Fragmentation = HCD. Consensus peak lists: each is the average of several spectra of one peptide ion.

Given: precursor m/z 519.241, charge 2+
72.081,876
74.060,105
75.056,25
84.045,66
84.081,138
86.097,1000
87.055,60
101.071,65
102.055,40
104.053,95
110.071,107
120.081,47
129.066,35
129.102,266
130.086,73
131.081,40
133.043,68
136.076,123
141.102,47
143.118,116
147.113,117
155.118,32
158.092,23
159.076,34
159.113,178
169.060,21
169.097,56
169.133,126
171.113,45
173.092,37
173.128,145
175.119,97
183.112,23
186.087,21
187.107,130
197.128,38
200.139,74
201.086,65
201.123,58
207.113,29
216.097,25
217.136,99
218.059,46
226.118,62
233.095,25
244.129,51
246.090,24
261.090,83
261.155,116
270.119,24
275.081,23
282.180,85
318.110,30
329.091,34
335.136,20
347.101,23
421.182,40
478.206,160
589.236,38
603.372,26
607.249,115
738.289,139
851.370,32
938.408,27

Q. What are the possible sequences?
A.
1. VSIMEGC(+57.02)NK | 0.99

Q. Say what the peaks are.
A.
72.08,imm. V
84.05,imm. E-H2O
84.08,imm. K-NH3
86.10,imm. L/I
87.06,imm. N
102.06,imm. E
104.05,imm. M
129.10,y1-H2O+
130.09,y1-NH3+
133.04,imm. C(cam)
147.11,y1+
159.11,a2+
169.10,b2-H2O+
173.13,internal SI-CO
183.11,internal SI-H2O
187.11,b2+
201.12,internal SI
218.06,internal GC(+57.02)
233.10,internal ME-CO
244.13,y2-NH3+
261.09,internal ME
261.16,y2+
275.08,internal C(+57.02)N
282.18,b3-H2O+
318.11,internal MEG
329.09,internal EGC(+57.02)-H2O
347.10,internal EGC(+57.02)
421.18,y3+
478.21,y4+
589.24,y5-H2O+
607.25,y5+
738.29,y6+
851.37,y7+
938.41,y8+

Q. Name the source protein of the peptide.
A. tRNA-2-methylthio-N(6)-dimethylallyladenosine synthase (miaB, P0AEI1), residues 151 to 159.

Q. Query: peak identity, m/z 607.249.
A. m/z 607.249 corresponds to y5+, i.e. the last 5 residues (EGCNK), charge 1+.

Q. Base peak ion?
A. For m/z 86.097, the assignment is imm. L/I: the immonium ion of leucine or isoleucine.

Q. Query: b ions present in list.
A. b2.